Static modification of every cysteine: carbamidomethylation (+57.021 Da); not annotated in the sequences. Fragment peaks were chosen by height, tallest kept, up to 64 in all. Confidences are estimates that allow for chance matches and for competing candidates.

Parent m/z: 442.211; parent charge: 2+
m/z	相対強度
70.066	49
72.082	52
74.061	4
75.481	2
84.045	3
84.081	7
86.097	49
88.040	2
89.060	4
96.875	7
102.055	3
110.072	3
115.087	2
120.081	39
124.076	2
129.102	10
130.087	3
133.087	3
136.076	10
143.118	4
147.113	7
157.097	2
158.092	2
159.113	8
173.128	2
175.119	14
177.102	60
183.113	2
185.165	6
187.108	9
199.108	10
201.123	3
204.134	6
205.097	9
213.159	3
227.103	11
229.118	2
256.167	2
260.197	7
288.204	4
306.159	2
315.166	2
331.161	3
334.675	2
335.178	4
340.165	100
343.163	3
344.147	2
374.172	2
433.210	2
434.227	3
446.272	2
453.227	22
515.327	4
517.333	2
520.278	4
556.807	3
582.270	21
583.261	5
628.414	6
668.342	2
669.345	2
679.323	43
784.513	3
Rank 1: GFPEFMR [98%]
Formula: C41H58N10O10S; Calculated monoisotopic mass: 882.4058 Da; Residues whose order the peaks leave open: G1-F2
Peaks accounted for: 70.066 [P immonium], 84.045 [E-H2O immonium], 102.055 [E immonium], 120.081 [F immonium], 158.092 [y(1)-NH3+], 175.119 [y(1)+], 177.102 [a(2)+], 199.108 [internal-PE-CO], 205.097 [b(2)+], 227.103 [internal-PE], 306.159 [y(2)+], 331.161 [y(5)-H2O++], 340.165 [y(5)++], 374.172 [internal-FPE], 433.210 [parent-H2O++], 453.227 [y(3)+], 582.270 [y(4)+], 679.323 [y(5)+]

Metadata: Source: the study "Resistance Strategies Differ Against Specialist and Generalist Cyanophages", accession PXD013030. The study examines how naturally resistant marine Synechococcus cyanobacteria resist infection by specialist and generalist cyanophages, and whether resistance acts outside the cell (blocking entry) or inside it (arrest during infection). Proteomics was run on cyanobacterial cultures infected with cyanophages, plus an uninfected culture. Experimental condition: organism: Synechococcus; treatment: cyanophage infection. The digestion used trypsin. How were the spectra acquired? On Q Exactive, using HCD.